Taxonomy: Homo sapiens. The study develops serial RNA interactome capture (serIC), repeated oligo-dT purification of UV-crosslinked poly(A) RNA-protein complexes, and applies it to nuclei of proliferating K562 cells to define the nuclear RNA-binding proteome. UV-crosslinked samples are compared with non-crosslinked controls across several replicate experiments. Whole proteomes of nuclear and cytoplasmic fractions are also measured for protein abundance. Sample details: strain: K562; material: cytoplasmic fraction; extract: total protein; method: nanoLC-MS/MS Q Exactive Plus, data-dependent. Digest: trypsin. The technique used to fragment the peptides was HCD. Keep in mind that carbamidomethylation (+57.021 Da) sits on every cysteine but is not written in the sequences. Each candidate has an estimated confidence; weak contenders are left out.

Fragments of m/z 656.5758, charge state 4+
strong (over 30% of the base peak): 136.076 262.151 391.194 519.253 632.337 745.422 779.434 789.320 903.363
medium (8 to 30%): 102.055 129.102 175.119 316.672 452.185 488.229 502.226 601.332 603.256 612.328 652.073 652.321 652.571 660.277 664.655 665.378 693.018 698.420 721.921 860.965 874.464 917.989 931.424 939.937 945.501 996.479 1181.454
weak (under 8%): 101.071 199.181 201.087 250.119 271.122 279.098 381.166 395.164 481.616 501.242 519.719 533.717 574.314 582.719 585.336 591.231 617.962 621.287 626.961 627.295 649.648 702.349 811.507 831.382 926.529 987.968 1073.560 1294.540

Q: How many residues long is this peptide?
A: It has 22 residues.

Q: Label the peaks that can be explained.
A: y4 (519.253); y5 (632.337); imm Y (136.076); b8 (903.363); y2 (262.151); b7 (789.320); y13 2+ (779.434); y3 (391.194); y6 (745.422); prec-NH3 4+ (652.321); prec-NH3 4+ isotope (652.571); b5 (603.256); b6 (660.277); y14 2+ (860.965); y5 2+ (316.672); b10 (1181.454); imm E (102.055); y12 2+ (721.921); y11 2+ (665.378); b16 2+ (939.937); b17 2+ (996.479); y7 (874.464); b16-NH3 2+ (931.424); prec-H2O 4+ (652.073); b8 2+ (452.185); y4-NH3 (502.226); y15 2+ (917.989); y15 3+ (612.328); y8 (945.501); b17 3+ (664.655); b4 (488.229); y10 2+ (601.332); y1 (175.119); y9 (1073.560); imm Q (101.071); y12 3+ (481.616); b9 2+ (533.717); b16 3+ isotope (627.295); b10 2+ (591.231); b7 2+ (395.164); b17-NH3 2+ (987.968); y14 3+ (574.314); b10-NH3 2+ (582.719); b14-NH3 2+ (831.382); b18 3+ (702.349); y4-H2O (501.242); b2-NH3 (271.122); internal-AE (201.087); b11 (1294.540); b16 3+ (626.961); internal-YD (279.098)

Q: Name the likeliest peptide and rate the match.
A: {"MRAEDGENYDIKKQAEILQESR": "firm"}

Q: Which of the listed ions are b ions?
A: b4, b5, b6, b7, b8, b9, b10, b11, b16, b17 and b18.

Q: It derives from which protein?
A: Tubulin-specific chaperone A (TBCA, O75347), residues 40 to 61.